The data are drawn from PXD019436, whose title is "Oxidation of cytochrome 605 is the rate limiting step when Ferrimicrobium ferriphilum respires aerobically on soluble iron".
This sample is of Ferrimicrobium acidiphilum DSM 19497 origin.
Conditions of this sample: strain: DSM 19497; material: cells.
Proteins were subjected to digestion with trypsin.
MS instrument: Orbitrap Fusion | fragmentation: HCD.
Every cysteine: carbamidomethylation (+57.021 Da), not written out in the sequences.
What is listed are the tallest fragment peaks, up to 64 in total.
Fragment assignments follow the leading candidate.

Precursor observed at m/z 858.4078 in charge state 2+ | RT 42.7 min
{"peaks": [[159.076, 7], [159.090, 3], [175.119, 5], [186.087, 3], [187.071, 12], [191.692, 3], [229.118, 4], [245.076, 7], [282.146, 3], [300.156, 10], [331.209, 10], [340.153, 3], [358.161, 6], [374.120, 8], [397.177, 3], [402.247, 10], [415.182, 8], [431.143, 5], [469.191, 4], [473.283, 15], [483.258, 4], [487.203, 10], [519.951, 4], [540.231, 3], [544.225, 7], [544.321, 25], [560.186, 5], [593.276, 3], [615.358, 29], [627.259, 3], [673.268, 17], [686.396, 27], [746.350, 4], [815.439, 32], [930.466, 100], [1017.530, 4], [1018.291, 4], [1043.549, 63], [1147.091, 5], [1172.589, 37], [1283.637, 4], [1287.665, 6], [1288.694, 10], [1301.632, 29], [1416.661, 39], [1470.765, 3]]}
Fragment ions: 930.466 -> y10; 1043.549 -> y11; 1416.661 -> y14; 1172.589 -> y12; 815.439 -> y9; 1301.632 -> y13; 615.358 -> y7; 686.396 -> y8; 544.321 -> y6; 673.268 -> b6; 473.283 -> y5; 187.071 -> b2; 402.247 -> y4; 300.156 -> b3; 331.209 -> y3; 487.203 -> LDEE internal; 374.120 -> DEE internal; 415.182 -> b4; 159.076 -> a2; 245.076 -> DE internal; 544.225 -> b5; 358.161 -> LDE internal; 175.119 -> y1; 229.118 -> LD internal; 340.153 -> LDE-18 internal; 282.146 -> b3-18
Best hit: DALDEEIDEAAAAAGVR
Estimated confidence: confident
Modifications: none | Explained intensity: 86% | Backbone bonds with an ion: 14 of 16 | Precursor neutral mass: 1714.801 Da | Order not fixed by the main ion series: D1-A2, G15-V16